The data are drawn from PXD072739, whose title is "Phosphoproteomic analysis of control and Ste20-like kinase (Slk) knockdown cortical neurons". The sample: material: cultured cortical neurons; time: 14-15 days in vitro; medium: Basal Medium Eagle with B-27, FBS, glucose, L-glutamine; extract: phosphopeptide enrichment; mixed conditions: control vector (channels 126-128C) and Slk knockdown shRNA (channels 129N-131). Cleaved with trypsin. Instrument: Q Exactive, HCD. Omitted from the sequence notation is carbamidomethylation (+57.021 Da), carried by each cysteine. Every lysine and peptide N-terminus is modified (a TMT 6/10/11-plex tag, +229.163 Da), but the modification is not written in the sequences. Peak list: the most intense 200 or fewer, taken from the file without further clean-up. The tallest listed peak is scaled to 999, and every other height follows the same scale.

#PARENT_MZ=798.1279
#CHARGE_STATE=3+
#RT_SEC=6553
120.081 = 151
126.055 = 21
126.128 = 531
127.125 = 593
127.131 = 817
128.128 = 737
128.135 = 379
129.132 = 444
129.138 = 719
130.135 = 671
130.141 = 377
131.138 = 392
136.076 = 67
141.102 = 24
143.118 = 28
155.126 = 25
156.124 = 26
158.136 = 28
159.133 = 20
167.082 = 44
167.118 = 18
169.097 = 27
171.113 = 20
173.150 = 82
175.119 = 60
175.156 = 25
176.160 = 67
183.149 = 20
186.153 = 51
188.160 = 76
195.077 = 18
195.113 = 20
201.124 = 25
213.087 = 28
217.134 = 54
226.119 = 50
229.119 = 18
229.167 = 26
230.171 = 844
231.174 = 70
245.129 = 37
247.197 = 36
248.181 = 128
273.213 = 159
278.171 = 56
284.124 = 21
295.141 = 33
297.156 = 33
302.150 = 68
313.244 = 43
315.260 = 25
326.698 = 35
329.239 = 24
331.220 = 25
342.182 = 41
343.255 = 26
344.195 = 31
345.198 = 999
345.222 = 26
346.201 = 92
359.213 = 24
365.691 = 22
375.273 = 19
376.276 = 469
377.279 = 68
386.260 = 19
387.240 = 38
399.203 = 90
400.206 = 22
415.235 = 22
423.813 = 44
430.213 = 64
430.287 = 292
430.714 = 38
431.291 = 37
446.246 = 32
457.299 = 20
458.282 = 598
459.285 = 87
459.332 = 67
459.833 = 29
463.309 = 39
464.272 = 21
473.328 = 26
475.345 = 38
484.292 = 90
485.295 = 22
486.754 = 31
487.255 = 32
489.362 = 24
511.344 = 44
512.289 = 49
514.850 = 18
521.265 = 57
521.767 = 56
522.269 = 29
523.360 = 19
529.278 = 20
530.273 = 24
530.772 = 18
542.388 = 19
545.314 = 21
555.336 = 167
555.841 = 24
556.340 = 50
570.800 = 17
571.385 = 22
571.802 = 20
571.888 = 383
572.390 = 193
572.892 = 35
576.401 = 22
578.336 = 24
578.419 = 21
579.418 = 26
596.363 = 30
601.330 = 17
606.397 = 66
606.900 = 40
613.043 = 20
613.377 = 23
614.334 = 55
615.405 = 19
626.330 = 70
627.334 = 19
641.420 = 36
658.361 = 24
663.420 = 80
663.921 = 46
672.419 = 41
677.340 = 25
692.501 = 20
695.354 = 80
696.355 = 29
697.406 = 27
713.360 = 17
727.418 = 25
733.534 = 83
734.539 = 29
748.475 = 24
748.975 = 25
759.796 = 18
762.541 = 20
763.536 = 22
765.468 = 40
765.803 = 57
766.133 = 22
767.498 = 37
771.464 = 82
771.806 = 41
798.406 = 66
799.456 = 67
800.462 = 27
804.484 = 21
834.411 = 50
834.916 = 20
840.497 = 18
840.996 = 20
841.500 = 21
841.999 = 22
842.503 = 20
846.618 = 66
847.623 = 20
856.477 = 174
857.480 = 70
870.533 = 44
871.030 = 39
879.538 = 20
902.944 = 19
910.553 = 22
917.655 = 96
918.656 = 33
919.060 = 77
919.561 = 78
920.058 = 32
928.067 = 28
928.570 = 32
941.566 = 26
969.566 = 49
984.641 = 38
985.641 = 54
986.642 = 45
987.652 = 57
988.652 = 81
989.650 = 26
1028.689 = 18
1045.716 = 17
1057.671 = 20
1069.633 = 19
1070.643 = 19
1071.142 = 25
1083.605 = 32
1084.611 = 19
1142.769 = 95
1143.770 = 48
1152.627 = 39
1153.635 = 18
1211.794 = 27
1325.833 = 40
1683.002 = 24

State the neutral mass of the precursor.
(m/z − 1.00728) × 3 = 2391.362 Da.

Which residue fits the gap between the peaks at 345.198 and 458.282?
For a gap of 113.084, the match is leucine or isoleucine (L/I), with residue mass 113.084.

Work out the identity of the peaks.
376.276 → y1 +K
733.534 → y2 +K
846.618 → y3 +L
423.813 → y3++
917.655 → y4 +A
459.332 → y4++
1045.716 → y5 +Q
523.360 → y5++
1142.769 → y6 +P
571.888 → y6++
345.198 → b1 +D
458.282 → b2 +L
555.336 → b3 +P
856.477 → b6 +PFG
969.566 → b7 +I
1083.605 → b8 +N
1028.689 → y5-NH3
514.850 → y5-NH3++
1211.794 → y7-H3PO4
606.397 → y7-H3PO4++
1325.833 → y8-H3PO4
663.420 → y8-H3PO4++
748.475 → y10-H3PO4++
870.533 → y12-H3PO4++
919.060 → y13-H3PO4++
1152.627 → b9-H3PO4
430.287 → a2
941.566 → a7
765.468 → precursor-H3PO4+++
143.118 → internal GI-CO
167.118 → internal PP-CO
171.113 → internal GI
195.113 → internal PP
217.134 → internal PF-CO
226.119 → internal PQ
245.129 → internal PF
297.156 → internal PQA
302.150 → internal PFG
342.182 → internal PPF
399.203 → internal PPFG
415.235 → internal PFGI
512.289 → internal PPFGI
529.278 → internal PFGIN
542.388 → internal ALK
626.330 → internal PPFGIN
767.498 → internal PQALK
120.081 → imm(F)
230.171 → whole tag
126.128 → reporter
127.125 → reporter
127.131 → reporter
128.128 → reporter
128.135 → reporter
129.132 → reporter
129.138 → reporter
130.135 → reporter
130.141 → reporter
131.138 → reporter
231.174 → whole tag isotope
346.201 → b1 isotope
377.279 → y1 isotope
400.206 → internal PPFG isotope
431.291 → a2 isotope
459.285 → b2 isotope
459.833 → y4++ isotope
556.340 → b3 isotope
572.390 → y6++ isotope
572.892 → y6++ 2nd isotope
606.900 → y7-H3PO4++ isotope
627.334 → internal PPFGIN isotope
663.921 → y8-H3PO4++ isotope
734.539 → y2 isotope
748.975 → y10-H3PO4++ isotope
765.803 → precursor-H3PO4+++ isotope
766.133 → precursor-H3PO4+++ 2nd isotope
847.623 → y3 isotope
857.480 → b6 isotope
871.030 → y12-H3PO4++ isotope
918.656 → y4 isotope
919.561 → y13-H3PO4++ isotope
920.058 → y13-H3PO4++ 2nd isotope
1084.611 → b8 isotope
1143.770 → y6 isotope
1153.635 → b9-H3PO4 isotope

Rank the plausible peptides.
DLPPFGINS(+79.97)PQALKK
Assignment confidence: almost certain, 99%

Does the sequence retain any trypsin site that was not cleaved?
Missed sites: 1, after K14.

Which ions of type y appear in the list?
y1, y2, y3, y4, y5 and y6.

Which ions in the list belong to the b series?
b1, b2, b3, b6, b7 and b8.

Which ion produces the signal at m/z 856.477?
mz=856.477; ion=b6; description=the first 6 residues (DLPPFG), charge 1+